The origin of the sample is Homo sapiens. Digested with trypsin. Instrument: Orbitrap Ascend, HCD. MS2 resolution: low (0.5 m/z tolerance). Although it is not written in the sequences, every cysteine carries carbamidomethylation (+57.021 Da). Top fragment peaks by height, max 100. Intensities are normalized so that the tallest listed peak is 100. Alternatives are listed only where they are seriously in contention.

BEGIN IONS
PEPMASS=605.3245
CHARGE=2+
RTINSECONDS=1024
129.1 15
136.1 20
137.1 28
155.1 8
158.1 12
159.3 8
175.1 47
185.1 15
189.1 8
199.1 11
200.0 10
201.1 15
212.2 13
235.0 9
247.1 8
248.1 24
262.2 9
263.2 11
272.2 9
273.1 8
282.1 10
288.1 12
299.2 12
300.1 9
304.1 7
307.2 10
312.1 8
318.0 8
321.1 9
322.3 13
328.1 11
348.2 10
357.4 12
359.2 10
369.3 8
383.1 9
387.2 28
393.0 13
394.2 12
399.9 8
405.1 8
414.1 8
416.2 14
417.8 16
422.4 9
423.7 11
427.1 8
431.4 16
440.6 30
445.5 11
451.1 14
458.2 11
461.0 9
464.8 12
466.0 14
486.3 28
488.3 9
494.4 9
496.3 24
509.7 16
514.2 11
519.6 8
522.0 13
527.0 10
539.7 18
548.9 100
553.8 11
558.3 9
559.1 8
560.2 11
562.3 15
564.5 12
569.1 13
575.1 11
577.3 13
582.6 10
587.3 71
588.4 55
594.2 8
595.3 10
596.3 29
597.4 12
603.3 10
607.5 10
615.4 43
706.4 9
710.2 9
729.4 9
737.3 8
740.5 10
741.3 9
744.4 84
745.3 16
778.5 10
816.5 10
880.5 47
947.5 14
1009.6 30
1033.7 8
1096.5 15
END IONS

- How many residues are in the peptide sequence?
  It contains 10 residues.

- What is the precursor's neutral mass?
  1208.634 Da = 2 × (m/z − 1.00728).

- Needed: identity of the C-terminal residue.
  The residue is arginine (R).

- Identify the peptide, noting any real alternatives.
  ISEK[Label:13C(6)15N(2)]EEVTTR[Label:13C(6)15N(4)]
Est. probability: 0.99

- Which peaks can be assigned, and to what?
  y9^2 (548.9); y6 (744.4); y7 (880.5); y5 (615.4); y8 (1009.6); y7^2 (440.6); parent-H2O^2 (596.3); y3 (387.2); y4 (486.3); y6 13C (745.3); b2 (201.1); y9 (1096.5); y1 (185.1); b5 (595.3); b6-H2O (706.4); b3-H2O (312.1); y3-H2O (369.3)

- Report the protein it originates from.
  Lamin-B2 (LMNB2, Q03252), residues 78 to 87.